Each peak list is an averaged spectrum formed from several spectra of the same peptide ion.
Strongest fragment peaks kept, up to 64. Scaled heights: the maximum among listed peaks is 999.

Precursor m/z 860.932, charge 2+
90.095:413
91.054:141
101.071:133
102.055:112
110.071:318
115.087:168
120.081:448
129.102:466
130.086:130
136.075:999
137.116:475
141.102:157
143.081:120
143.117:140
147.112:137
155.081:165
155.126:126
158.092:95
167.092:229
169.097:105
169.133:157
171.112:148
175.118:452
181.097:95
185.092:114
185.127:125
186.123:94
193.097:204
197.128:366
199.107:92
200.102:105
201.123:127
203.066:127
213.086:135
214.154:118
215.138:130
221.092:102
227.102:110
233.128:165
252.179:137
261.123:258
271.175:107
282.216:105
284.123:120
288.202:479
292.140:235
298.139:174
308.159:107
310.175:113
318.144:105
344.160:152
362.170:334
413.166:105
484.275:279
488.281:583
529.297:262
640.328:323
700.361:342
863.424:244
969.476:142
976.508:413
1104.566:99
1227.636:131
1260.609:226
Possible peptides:
  DSLM[Carbamidomethyl]LQLYPDAELR, probability 99%
Chemical formula: C75H121N19O25S
Theoretical neutral mass: 1719.8502 Da
Intensity explained: 34%
Bonds covered: 8 of 13
Source protein: Transcriptional regulatory protein PhoP (phoP, P23836)
Order taken from the database: D1-S2, L3-L5, P9-D10, A11-E12
Peak assignments: 136.075 = Imm-Y; 488.281 = y4; 288.202 = y2; 175.118 = y1; 976.508 = y8; 700.361 = y6; 863.424 = y7; 298.139 = b3-18; 101.071 = Imm-Q; 203.066 = b2; 284.123 = int(PDA); 102.055 = Imm-E; 271.175 = y2-17; 413.166 = int(PDAE); 1104.566 = y9; 158.092 = y1-17

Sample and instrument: The sample was taken from Escherichia coli. Fragmentation | HCD.